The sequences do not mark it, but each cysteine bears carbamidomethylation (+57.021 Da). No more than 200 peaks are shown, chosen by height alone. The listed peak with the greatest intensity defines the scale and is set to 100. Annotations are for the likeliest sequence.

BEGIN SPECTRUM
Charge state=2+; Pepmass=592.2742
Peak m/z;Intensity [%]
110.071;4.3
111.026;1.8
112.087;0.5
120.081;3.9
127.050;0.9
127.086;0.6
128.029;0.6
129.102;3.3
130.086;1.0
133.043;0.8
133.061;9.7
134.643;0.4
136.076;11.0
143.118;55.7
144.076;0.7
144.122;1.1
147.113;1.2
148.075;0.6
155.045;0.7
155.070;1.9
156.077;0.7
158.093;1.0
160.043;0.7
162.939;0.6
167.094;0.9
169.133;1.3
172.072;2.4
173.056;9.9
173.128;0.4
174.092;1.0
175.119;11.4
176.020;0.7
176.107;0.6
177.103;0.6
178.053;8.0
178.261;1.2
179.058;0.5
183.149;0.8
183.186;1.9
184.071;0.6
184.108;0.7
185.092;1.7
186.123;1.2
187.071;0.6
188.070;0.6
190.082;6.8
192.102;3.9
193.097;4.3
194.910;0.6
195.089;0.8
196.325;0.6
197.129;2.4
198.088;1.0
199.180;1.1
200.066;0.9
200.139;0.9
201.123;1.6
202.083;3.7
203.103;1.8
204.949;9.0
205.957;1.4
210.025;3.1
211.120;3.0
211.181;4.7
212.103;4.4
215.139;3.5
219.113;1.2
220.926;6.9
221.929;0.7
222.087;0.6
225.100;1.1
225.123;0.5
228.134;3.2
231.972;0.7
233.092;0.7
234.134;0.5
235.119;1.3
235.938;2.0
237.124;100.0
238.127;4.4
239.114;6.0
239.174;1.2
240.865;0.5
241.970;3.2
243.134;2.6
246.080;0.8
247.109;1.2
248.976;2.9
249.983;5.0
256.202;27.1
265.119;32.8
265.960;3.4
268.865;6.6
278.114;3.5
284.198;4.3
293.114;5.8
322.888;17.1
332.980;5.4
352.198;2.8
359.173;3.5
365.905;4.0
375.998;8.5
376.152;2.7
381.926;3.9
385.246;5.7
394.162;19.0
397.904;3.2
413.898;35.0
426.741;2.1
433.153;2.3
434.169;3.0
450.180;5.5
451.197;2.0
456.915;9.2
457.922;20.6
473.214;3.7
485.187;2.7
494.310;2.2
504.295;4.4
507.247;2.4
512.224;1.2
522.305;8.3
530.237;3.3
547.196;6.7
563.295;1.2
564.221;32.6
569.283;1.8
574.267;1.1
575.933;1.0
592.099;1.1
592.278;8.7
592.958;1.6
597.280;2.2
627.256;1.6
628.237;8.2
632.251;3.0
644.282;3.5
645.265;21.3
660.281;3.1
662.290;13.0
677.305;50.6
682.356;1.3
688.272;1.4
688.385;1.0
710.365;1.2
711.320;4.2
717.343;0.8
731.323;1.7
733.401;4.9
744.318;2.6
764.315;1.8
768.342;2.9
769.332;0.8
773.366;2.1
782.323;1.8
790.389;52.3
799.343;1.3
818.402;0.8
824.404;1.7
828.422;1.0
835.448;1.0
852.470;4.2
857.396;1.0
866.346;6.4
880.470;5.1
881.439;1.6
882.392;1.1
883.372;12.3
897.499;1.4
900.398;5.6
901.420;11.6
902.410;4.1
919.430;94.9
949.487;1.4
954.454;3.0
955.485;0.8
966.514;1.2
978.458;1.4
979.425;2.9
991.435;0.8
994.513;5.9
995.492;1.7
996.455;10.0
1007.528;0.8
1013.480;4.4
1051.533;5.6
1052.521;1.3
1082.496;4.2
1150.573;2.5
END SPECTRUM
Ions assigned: 112.087: immonium R-NH3, 133.043: immonium C(cam), 136.076: immonium Y, 158.093: y1-NH3+, 175.119: y1+, 200.139: int(LN-CO), 215.139: int(EL-CO), 225.123: int(EL-H2O), 228.134: int(LN), 237.124: a2+, 238.127: a2+ M+1, 243.134: int(EL), 247.109: b2-H2O+, 265.119: b2+, 293.114: int(YE), 376.152: b3-H2O+, 394.162: b3+, 433.153: y3-NH3+, 450.180: y3+, 507.247: b4+, 547.196: y4-NH3+, 564.221: y4+, 592.278: p++, 660.281: y5-NH3+, 677.305: y5+, 717.343: b6-NH3+, 773.366: y6-NH3+, 790.389: y6+, 901.420: y7-H2O+, 902.410: y7-NH3+, 919.430: y7+, 1082.496: y8+
Putative peptide: TYELLNCDR
Chance of being right: 99%
Other possibilities: none found
PTMs: only the fixed ones; Monoisotopic mass: 1182.5339 Da; Intensity explained: 45%; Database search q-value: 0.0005; Protein match: Ribosomal RNA small subunit methyltransferase NEP1 (Emg1, O35130); Position in protein: 60-68; Stretches of unproven order: C7-D8

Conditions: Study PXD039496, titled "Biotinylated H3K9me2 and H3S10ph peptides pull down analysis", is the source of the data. The biological source of the sample is Mus musculus. Mouse spermatogonial stem cells were differentiated in vitro for 48 h by co-culture with testicular somatic cells, and lysates were used for pull-down with biotinylated histone H3 peptides. Unmodified H3, H3K9me2 and H3S10ph peptide baits (three replicates each) were compared to identify modification-specific binding proteins. Experimental condition: strain: EGFP-SSC cell line; material: spermatogonial stem cell lysate; treatment: H3S10ph peptide bait; time: 48 h differentiation co-culture; extract: biotin-streptavidin peptide pull-down, on-bead digest. The enzyme used for digestion was trypsin. Instrument of acquisition: Orbitrap Fusion Lumos. Peaks come from MaxQuant's processed lists, in which most multiply charged fragments are given as 1+.